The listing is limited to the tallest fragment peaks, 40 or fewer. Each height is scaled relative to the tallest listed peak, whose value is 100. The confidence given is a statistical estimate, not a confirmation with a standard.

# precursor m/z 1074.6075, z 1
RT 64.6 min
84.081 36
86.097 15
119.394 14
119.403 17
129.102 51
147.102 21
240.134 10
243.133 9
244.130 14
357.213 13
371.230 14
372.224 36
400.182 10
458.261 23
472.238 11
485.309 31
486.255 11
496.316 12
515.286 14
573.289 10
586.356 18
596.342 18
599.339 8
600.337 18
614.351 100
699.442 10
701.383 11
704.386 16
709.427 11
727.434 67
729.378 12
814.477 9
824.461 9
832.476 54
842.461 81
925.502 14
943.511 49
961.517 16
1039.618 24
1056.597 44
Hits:
1. LEKSGVLDTL, high
Modified residues: none | Elemental formula: C47H83N11O17 | Calculated monoisotopic mass: 1073.5968 Da | Precursor error: +3.1 ppm | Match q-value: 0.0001 | From protein: c-Myc-binding protein (MYCBP, Q99417) | Residues: 18-27 | Observed mass: 1073.600 Da
Peak assignments: 704.386 y7, 832.476 y8, 961.517 y9, 243.133 b2, 371.230 b3, 458.261 b4, 515.286 b5, 614.351 b6, 727.434 b7, 842.461 b8, 943.511 b9, 599.339 y6-H2O, 814.477 y8-H2O, 596.342 b6-H2O, 709.427 b7-H2O, 824.461 b8-H2O, 925.502 b9-H2O, 586.356 a6, 699.442 a7, 1056.597 p-H2O, 244.130 internal SGV, 357.213 internal SGVL, 372.224 internal KSGV, 84.081 Imm-K-NH3, 86.097 Imm-L/I

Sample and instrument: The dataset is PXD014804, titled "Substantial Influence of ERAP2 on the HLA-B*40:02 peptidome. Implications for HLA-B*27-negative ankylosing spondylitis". The biological material was derived from Homo sapiens. Recorded for this sample: strain: HMy2.C1R transfected with HLA-B*40:02; material: B lymphoblastoid cells; extract: HLA class I-bound peptides (W6/32 immunoaffinity, acid elution). No digest: the peptides were measured without adding a protease. Acquisition: HCD on Q Exactive.